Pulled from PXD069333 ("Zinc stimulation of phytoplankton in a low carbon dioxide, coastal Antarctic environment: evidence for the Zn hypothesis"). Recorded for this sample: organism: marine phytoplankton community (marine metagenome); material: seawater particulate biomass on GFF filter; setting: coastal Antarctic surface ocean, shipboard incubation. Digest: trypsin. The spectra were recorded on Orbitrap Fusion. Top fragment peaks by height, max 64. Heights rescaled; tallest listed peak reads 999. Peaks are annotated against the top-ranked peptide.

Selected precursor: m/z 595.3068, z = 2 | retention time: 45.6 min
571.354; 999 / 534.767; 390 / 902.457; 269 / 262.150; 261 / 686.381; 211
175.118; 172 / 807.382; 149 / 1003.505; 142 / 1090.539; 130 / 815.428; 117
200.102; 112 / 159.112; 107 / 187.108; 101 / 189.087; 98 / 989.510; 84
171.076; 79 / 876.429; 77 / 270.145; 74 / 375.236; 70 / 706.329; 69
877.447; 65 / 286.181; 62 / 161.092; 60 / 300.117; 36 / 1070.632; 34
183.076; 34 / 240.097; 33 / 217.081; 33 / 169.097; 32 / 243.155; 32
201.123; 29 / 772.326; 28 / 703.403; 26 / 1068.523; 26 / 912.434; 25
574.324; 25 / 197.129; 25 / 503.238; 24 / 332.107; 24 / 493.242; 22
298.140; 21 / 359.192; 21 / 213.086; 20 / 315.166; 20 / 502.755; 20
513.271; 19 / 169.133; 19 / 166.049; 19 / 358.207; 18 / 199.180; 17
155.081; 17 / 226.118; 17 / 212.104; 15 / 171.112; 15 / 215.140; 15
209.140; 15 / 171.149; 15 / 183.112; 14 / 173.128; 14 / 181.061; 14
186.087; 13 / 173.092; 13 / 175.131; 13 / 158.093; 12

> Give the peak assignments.
y1 (175.118), y2 (262.150), y3 (375.236), y5 (571.354), y5^2+ (286.181), y6 (686.381), y7 (815.428), y8 (902.457), y9 (1003.505), y10 (1090.539), b2 (187.108), y1-NH3 (158.093), y3-NH3 (358.207), b2-H2O (169.097), b3-H2O (270.145), a2 (159.112), internal ST-CO (161.092), internal PV-CO (169.133), internal ST-H2O (171.076), internal IS-CO (173.128), internal IS-H2O (183.112), internal ST (189.087), internal PV (197.129), internal IS (201.123), internal DP (213.086), internal SE (217.081), internal SED (332.107)

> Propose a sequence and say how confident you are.
VSTSEDPVISR
Match confidence: 99%
Could also be: none found

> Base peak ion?
That's y5 at m/z 571.354, in other words the last 5 residues (PVISR), charge 1+.